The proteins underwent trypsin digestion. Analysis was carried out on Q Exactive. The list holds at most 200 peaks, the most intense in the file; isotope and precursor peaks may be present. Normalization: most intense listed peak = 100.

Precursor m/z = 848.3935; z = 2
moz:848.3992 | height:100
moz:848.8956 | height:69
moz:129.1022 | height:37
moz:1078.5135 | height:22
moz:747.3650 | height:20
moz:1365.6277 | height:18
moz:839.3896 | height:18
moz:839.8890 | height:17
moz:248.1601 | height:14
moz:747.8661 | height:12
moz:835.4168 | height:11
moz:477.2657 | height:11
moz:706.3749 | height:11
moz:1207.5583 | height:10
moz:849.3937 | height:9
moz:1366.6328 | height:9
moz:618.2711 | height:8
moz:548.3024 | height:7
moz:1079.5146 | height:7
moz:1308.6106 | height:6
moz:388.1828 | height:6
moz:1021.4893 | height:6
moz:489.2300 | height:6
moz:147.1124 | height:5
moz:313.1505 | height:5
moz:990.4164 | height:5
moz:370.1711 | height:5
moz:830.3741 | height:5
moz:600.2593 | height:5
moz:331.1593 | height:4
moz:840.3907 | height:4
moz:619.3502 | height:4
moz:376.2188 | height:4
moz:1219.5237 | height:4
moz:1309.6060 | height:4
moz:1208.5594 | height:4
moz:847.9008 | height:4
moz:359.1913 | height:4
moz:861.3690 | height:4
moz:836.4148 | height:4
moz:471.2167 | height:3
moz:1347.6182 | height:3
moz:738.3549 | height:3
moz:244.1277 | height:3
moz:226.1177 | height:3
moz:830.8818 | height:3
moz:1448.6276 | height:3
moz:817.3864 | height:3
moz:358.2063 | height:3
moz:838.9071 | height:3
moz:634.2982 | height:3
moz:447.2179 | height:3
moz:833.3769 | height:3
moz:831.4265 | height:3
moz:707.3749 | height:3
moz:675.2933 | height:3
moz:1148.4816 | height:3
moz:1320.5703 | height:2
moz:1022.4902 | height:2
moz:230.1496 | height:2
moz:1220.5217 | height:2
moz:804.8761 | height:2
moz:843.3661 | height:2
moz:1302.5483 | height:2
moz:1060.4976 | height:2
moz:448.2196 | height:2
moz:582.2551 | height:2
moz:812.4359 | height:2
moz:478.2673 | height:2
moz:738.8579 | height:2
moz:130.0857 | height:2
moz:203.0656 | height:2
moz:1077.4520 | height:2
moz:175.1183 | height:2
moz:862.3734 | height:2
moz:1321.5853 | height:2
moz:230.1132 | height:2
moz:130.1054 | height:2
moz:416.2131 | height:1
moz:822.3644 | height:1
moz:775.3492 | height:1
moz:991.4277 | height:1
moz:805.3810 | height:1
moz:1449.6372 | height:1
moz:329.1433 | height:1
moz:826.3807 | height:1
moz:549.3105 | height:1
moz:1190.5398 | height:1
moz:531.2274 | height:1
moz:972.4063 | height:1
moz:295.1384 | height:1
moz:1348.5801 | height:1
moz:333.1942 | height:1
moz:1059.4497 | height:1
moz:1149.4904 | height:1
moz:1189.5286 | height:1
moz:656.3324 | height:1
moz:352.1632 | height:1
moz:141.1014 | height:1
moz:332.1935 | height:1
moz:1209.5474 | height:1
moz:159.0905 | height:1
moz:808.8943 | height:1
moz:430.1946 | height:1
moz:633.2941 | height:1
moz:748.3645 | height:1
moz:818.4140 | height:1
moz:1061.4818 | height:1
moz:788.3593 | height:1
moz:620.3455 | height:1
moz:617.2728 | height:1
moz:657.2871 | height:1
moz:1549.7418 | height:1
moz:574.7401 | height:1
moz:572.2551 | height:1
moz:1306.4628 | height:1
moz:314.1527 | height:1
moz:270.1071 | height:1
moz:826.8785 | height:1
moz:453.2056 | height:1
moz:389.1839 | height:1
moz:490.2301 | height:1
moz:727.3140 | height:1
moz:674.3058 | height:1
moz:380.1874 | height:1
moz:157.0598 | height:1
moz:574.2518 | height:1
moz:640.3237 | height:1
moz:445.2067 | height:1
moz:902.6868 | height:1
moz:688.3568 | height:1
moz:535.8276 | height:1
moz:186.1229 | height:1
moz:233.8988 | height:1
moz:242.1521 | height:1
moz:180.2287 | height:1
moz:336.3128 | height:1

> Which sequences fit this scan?
1. SDKGTEGWESAATQTK 99%

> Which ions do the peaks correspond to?
129.1022 → y1-H2O
130.0857 → y1-NH3
130.1054 → y1-H2O isotope
147.1124 → y1
159.0905 → immonium W
186.1229 → int KG
203.0656 → b2
230.1132 → int TQ
230.1496 → y2-H2O
244.1277 → int DK
248.1601 → y2
313.1505 → b3-H2O
314.1527 → b3-H2O isotope
331.1593 → b3
358.2063 → y3-H2O
359.1913 → y3-NH3
370.1711 → b4-H2O
376.2188 → y3
388.1828 → b4
389.1839 → b4 isotope
416.2131 → int KGTE
471.2167 → b5-H2O
477.2657 → y4
478.2673 → y4 isotope
489.2300 → b5
490.2301 → b5 isotope
548.3024 → y5
549.3105 → y5 isotope
574.7401 → b11^2+
600.2593 → b6-H2O
618.2711 → b6
657.2871 → b7-H2O
674.3058 → y13-H2O^2+
675.2933 → b7
688.3568 → y7-H2O
706.3749 → y7
707.3749 → y7 isotope
738.3549 → y14-H2O^2+
738.8579 → y14-H2O^2+ isotope
747.3650 → y14^2+
747.8661 → y14^2+ isotope
748.3645 → y14^2+ 2nd isotope
775.3492 → b15^2+
804.8761 → y15^2+
805.3810 → y15^2+ isotope
833.3769 → a8
835.4168 → y8
836.4148 → y8 isotope
839.3896 → p-H2O^2+
839.8890 → p-H2O^2+ isotope
840.3907 → p-H2O^2+ 2nd isotope
843.3661 → b8-H2O
848.3992 → p^2+
848.8956 → p^2+ isotope
849.3937 → p^2+ 2nd isotope
861.3690 → b8
862.3734 → b8 isotope
972.4063 → b9-H2O
990.4164 → b9
991.4277 → b9 isotope
1021.4893 → y9
1022.4902 → y9 isotope
1059.4497 → b10-H2O
1060.4976 → y10-H2O
1061.4818 → y10-NH3
1077.4520 → b10
1078.5135 → y10
1079.5146 → y10 isotope
1148.4816 → b11
1149.4904 → b11 isotope
1190.5398 → y11-NH3
1207.5583 → y11
1208.5594 → y11 isotope
1219.5237 → b12
1220.5217 → b12 isotope
1302.5483 → b13-H2O
1308.6106 → y12
1309.6060 → y12 isotope
1320.5703 → b13
1347.6182 → y13-H2O
1365.6277 → y13
1366.6328 → y13 isotope
1448.6276 → b14
1449.6372 → b14 isotope

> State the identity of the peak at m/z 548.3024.
That's y5 at m/z 548.3024, in other words the last 5 residues (ATQTK), charge 1+.

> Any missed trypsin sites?
1, located after K3.

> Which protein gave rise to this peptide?
Trinucleotide repeat-containing gene 6B protein (TNRC6B, Q9UPQ9, Homo sapiens), residues 646 to 661 (shared; other genes: 1).